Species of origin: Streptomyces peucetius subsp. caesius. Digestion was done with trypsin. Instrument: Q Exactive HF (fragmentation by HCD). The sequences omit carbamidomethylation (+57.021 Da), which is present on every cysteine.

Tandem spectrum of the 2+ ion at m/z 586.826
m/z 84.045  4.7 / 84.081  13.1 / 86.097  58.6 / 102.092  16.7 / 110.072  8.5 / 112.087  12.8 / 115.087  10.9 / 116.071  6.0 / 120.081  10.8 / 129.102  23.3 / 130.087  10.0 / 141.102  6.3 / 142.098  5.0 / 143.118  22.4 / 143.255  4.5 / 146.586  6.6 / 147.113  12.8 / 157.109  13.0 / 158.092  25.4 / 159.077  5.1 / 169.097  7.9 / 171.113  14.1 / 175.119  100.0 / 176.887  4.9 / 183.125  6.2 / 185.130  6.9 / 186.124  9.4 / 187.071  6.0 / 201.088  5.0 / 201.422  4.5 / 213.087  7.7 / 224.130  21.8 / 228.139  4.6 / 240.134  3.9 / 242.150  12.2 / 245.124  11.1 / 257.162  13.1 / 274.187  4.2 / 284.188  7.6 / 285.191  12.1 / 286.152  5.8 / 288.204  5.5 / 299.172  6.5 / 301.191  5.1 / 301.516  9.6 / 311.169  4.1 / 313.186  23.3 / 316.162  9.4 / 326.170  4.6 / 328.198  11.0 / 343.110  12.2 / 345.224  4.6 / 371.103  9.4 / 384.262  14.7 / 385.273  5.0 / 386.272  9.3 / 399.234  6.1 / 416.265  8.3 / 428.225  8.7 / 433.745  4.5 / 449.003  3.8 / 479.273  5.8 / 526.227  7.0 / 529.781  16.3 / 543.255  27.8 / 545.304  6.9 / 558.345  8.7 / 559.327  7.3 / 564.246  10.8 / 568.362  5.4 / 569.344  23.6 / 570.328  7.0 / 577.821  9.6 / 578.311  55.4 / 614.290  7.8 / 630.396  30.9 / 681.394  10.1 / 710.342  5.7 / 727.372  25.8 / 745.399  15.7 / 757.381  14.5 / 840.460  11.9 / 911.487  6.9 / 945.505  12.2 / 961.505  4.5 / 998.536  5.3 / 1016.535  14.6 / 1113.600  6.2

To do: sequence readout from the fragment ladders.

A neutral mass of 1171.637 Da follows from the precursor at m/z 586.826 with charge 2+.

Starting from water plus a proton (19.018), the y series reads from the C-terminus:
y1 175.119: +156.101 = R
y ion 630.396: +455.277 = a gap, left open
y ion 945.505: +315.109 = tentatively E + W, order unknown
y ion 1016.535: +71.030 = A
From the last y ion to the intact peptide (MH+): 156.11 = R

b fragments, read from the N-terminus, starting with one proton (1.007):
b ion 428.225: +427.218 = a gap, left open
b ion 543.255: +115.030 = D
b ion 614.290: +71.035 = A
b ion 727.372: +113.082 = L/I
b ion 840.460: +113.088 = L/I
b ion 911.487: +71.027 = A
b ion 998.536: +87.049 = S
MH+ minus water minus the last b ion: 156.10 = R

Given the precursor mass, the b ion at 428.225 and the y ion at 945.505 break bonds that are 200.08 apart: tentatively A + E, order unknown

These steps get as far as RA{200.08}DALLASR, leaving the gaps open. Mass does not tell L from I, so L stands for either.

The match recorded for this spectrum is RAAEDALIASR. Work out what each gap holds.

The gap of 200.08 is AE, calculated 200.080.
Its calculated mass is 1171.631 Da, and the precursor gives 1171.637.

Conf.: confident, 99%
Peak annotations: y1 at 175.119; y6 at 630.396; y9 at 945.505; y10 at 1016.535; b4 at 428.225; b5 at 543.255; b6 at 614.290; b7 at 727.372; b8 at 840.460; b9 at 911.487; b10 at 998.536; y1-H2O at 157.109; y1-NH3 at 158.092; y2-NH3 at 245.124; y3-NH3 at 316.162; b5-NH3 at 526.227; b7-NH3 at 710.342; precursor-H2O²⁺ at 577.821; precursor-NH3²⁺ at 578.311; AS internal at 159.077; AL internal at 185.130; DA internal at 187.071; AE internal at 201.088; immonium E-H2O at 84.045; immonium L/I at 86.097; immonium R-NH3 at 112.087